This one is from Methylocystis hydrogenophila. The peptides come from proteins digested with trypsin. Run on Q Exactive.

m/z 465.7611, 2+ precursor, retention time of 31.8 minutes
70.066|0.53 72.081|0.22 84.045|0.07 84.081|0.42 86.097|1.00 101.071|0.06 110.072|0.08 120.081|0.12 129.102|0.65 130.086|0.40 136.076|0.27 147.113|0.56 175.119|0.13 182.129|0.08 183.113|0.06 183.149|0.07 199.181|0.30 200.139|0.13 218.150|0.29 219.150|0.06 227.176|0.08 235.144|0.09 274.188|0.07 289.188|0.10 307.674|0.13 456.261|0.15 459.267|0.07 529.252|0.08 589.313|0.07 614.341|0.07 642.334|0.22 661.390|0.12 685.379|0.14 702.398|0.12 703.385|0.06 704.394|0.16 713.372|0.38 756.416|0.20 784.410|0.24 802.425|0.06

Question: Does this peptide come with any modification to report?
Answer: No, there is none to report.

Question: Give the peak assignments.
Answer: 86.097: L/I immonium, 129.102: y1-H2O, 147.113: y1, 84.081: K-NH3 immonium, 130.086: y1-NH3, 713.372: b6, 218.150: y2, 784.410: b7, 642.334: b5, 756.416: a7, 685.379: a6, 200.139: y2-H2O, 289.188: y3, 529.252: b4, 614.341: a5, 703.385: y6

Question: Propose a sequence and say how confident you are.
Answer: ARDWLAAK, very high